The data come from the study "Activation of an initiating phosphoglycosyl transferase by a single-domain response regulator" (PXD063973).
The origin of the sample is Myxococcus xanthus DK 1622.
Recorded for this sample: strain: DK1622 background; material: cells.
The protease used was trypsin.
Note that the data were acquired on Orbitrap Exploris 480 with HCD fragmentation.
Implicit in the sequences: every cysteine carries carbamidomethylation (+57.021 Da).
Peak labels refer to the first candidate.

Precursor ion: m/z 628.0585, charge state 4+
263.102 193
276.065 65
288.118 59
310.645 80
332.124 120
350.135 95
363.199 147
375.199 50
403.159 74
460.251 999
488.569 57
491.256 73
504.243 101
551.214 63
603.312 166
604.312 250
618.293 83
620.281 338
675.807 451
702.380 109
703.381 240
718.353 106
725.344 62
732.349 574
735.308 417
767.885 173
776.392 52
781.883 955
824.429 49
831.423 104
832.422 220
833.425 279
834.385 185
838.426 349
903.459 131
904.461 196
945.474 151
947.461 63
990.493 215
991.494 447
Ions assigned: 276.065 int(DC), 310.645 y5²⁺, 332.124 int(GEY-H2O), 350.135 int(GEY), 363.199 y3, 460.251 y4, 488.569 b12³⁺, 618.293 b10²⁺, 620.281 y5, 675.807 b11²⁺, 732.349 b12²⁺, 735.308 y6, 781.883 b13²⁺, 834.385 y7, 838.426 b14²⁺, 945.474 b16²⁺, 947.461 y8
Assignment: LGEYLHEQQHDLVIVDCPSTR, 0.90
Chemical formula: C108H169N31O36S
Calculated monoisotopic mass: 2508.2067 Da
Protein: arsenite-transporting ATPase (MXAN_4294, Q1D4F4)
Residues: 122-142
Taxon: Myxococcus xanthus